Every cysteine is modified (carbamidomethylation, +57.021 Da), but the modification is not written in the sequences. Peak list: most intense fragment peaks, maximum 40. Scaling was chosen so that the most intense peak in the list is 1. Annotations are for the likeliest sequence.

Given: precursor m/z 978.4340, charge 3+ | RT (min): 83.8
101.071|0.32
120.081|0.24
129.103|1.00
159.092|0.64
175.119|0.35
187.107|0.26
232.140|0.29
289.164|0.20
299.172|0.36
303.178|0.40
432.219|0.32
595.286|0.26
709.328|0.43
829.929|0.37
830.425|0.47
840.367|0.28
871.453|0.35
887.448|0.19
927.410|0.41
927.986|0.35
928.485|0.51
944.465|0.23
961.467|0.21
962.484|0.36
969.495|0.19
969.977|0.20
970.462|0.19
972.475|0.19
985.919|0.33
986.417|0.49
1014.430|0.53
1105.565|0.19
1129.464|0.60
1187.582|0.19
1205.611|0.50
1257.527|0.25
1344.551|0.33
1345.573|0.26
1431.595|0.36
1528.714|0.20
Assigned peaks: 175.119: y_1, 232.140: y_2, 303.178: y_3, 432.219: y_4, 595.286: y_5, 709.328: y_6, 840.367: y_7, 927.410: y_8, 1014.430: y_9, 1129.464: y_10, 1257.527: y_11, 1344.551: y_12, 1431.595: y_13, 985.919: y_18^2, 962.484: b_9, 830.425: b_8-18, 944.465: b_9-18, 129.103: a_2, 101.071: immonium Q, 120.081: immonium F, 159.092: immonium W, 986.417: y_18^2+i
Call: GVVGTWFTNPAENQSSQDSSMNYEAGR via the M+1 peak (fairly confident, 90%)
Modified residues: none; Formula: C123H182N36O46S; Calculated mass: 2931.2730 Da; Observed mass: 2932.280 Da (M+1 peak)

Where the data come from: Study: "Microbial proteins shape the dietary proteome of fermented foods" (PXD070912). Conditions of this sample: material: tempeh; extract: SDS lysate, S-Trap tryptic peptides. Protease for the digest: trypsin. Instrument: Orbitrap Exploris 480; fragmentation: HCD.